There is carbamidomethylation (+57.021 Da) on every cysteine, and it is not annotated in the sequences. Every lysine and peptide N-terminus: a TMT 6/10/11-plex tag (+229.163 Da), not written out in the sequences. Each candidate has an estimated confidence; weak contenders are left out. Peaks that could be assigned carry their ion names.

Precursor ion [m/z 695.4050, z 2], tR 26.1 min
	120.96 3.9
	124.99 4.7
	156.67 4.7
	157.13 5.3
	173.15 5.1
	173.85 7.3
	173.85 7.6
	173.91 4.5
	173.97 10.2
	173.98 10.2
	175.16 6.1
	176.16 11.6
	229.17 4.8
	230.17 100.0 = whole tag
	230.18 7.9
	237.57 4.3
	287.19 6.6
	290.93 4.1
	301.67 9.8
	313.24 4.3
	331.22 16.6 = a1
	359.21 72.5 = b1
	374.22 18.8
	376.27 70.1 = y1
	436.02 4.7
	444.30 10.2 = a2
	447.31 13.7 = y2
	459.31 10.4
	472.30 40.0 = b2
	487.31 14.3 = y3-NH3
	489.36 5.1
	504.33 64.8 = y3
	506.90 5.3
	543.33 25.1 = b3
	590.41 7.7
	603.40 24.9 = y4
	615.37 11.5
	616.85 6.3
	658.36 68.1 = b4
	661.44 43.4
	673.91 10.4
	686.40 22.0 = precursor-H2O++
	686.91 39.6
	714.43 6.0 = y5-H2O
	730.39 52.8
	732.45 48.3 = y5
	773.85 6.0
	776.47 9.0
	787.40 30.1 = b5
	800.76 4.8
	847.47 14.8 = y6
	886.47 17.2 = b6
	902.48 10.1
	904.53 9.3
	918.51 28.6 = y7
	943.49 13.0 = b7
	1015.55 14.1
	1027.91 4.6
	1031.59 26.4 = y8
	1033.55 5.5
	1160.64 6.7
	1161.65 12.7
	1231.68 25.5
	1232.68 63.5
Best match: EIADEVGAK
Reliability: 0.99
Other possibilities: -
PTMs: only the fixed ones
Formula: C55[13C]8H106N12[15N]2O20
Precursor mass error: +2.7 ppm
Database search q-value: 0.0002
Neutral mass: 1388.795 Da

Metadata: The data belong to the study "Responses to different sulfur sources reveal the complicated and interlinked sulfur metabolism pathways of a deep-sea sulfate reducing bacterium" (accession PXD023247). Sample source (organism): Oceanidesulfovibrio marinus. The peptides come from proteins digested with trypsin. The spectra come from Q Exactive Plus, and fragmentation was by HCD.